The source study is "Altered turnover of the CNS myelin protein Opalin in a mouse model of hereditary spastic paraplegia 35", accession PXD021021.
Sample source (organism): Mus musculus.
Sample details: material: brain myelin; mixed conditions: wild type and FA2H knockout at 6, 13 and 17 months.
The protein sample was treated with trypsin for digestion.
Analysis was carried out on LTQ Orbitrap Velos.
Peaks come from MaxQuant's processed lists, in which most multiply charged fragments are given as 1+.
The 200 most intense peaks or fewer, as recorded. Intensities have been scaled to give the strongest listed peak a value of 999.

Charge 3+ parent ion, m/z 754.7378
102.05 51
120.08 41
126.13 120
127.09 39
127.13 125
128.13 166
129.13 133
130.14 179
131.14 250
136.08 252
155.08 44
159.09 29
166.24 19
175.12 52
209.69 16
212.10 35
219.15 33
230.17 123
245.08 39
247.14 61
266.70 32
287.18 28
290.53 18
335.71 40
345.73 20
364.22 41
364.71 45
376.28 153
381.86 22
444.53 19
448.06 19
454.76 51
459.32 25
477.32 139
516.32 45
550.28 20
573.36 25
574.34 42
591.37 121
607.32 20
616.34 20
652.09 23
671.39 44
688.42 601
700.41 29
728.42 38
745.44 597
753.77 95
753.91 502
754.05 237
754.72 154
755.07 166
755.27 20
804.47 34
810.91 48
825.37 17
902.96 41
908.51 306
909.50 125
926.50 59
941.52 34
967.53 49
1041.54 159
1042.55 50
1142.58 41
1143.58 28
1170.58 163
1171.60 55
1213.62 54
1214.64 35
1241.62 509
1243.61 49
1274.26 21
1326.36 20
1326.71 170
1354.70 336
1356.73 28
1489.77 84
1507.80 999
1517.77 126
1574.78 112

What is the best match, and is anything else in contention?
VFLRPSPEDEAIYGPNTK(tmt), 99%

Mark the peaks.
102.05 → E immonium
120.08 → F immonium
126.13 → reporter
127.09 → internal GP-28
127.13 → reporter
128.13 → reporter
129.13 → reporter
130.14 → reporter
131.14 → reporter
136.08 → Y immonium
155.08 → internal GP
212.10 → internal PN
219.15 → a2
230.17 → tag ion
245.08 → internal ED
247.14 → b2
287.18 → y3-18^2+
335.71 → y4-18^2+
364.22 → y5-18^2+
364.71 → y5-17^2+
376.28 → y1
454.76 → y6^2+
459.32 → y2-18
477.32 → y2
516.32 → b4
573.36 → y3-18
574.34 → y3-17
591.37 → y3
671.39 → y4-17
688.42 → y4
700.41 → b6
728.42 → y5-17
745.44 → y5
908.51 → y6
926.50 → b8
1041.54 → b9
1042.55 → b9 isotope
1142.58 → a10
1143.58 → a10 isotope
1170.58 → b10
1213.62 → a11
1241.62 → b11
1326.71 → a12
1354.70 → b12
1489.77 → a13
1517.77 → b13
1574.78 → b14